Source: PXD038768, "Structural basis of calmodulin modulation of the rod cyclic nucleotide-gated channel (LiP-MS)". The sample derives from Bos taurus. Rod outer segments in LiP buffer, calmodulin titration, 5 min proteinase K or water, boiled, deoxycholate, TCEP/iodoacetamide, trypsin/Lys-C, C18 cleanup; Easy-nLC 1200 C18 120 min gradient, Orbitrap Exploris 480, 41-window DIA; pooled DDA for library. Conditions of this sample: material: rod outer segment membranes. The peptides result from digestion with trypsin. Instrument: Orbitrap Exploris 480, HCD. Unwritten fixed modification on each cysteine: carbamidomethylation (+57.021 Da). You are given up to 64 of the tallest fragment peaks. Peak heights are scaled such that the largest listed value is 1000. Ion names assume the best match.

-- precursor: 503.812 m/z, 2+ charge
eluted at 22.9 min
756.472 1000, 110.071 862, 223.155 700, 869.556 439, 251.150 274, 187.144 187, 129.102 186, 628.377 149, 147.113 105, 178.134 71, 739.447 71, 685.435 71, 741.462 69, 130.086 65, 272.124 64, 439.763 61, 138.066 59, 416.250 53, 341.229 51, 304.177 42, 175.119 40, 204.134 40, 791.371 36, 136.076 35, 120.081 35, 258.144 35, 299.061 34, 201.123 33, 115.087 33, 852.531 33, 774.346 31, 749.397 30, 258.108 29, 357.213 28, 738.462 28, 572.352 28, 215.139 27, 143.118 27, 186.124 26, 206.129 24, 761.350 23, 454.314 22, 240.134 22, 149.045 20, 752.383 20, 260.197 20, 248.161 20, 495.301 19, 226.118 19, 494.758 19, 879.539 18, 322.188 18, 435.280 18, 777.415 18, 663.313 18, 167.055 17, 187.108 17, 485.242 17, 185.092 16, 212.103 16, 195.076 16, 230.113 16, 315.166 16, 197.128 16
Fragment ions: 147.11 [y1], 248.16 [y2], 416.25 [y4], 572.35 [y5], 685.44 [y6], 756.47 [y7], 869.56 [y8], 251.15 [b2], 322.19 [b3], 129.10 [y1-H2O], 130.09 [y1-NH3], 738.46 [y7-H2O], 739.45 [y7-NH3], 852.53 [y8-NH3], 304.18 [b3-H2O], 223.16 [a2], 495.30 [parent-NH3++], 341.23 [internal AIR], 454.31 [internal IAIR], 110.07 [imm. H]
Match: HIAIRPATK (confidence 99%)
Calculated mass: 1005.6083 Da
Observed mass: 1005.609 Da